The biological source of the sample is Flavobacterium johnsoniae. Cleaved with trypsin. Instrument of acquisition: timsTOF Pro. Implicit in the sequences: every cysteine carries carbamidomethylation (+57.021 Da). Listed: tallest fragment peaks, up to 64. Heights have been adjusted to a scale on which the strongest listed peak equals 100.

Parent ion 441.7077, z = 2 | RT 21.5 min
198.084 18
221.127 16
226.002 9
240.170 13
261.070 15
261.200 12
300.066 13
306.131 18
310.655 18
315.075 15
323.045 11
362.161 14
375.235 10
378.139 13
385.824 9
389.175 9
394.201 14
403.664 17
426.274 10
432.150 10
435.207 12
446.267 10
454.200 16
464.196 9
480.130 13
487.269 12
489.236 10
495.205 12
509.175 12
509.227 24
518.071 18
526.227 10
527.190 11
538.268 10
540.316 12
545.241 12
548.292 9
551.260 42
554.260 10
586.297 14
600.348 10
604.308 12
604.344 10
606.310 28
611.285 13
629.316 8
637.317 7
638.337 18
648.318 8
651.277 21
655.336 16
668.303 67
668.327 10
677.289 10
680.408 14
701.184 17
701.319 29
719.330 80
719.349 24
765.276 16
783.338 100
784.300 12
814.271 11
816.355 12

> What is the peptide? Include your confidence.
- VDGGM[Oxidation]M[Oxidation]LK 0.99

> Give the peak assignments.
554.260: y4
604.308: y6-CH4SO
611.285: y5
651.277: y6-NH3
668.303: y6
783.338: y7

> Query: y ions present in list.
y4, y5, y6 and y7.

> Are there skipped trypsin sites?
There are none.